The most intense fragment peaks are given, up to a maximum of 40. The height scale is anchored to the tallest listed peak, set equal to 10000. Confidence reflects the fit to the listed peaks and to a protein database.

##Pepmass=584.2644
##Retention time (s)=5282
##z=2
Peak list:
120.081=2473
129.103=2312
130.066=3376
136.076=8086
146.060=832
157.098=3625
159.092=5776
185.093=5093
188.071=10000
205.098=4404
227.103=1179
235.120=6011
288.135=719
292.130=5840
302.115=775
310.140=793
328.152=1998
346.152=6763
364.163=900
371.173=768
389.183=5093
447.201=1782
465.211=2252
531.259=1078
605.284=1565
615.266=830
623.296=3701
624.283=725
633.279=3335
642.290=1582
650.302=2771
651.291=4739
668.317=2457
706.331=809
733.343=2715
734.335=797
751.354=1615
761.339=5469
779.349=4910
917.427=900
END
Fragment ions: 205.10 (y1+ +W); 292.13 (y2+ +S); 389.18 (y3+ +P); 235.12 (b2+ +HP); 364.16 (b3+ +E); 465.21 (b4+ +T); 651.29 (b5+ +W); 779.35 (b6+ +Q); 371.17 (y3-H2O+); 346.15 (b3-H2O+); 447.20 (b4-H2O+); 633.28 (b5-H2O+); 761.34 (b6-H2O+); 623.30 (a5+); 751.35 (a6+); 157.10 (int(PS-CO)); 185.09 (int(PS)); 227.10 (int(PE)); 288.14 (int(TW)); 310.14 (int(PET-H2O)); 328.15 (int(PET)); 642.29 (int(PETWQ)); 159.09 (W immonium)
Ranked matches: {"HPETWQPSW": "near certain"}
PTMs: none
Monoisotopic mass: 1166.5145 Da
Intensity explained: 65%
Cleavages seen: 7 of 8
Source protein: Ubiquitin-conjugating enzyme E2 J1 (UBE2J1, Q9Y385)
Protein positions: 98-106
Order taken from the database: H1-P2

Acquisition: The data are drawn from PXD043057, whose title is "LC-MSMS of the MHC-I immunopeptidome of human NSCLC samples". The sample was sourced from Homo sapiens. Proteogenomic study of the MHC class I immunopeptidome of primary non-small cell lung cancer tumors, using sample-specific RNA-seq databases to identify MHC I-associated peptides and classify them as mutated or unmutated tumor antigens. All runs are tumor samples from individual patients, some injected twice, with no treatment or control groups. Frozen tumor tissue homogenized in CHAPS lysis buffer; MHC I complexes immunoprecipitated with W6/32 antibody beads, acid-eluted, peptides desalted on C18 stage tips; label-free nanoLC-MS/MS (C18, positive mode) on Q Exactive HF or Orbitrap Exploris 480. Measurement was carried out with no protease digestion.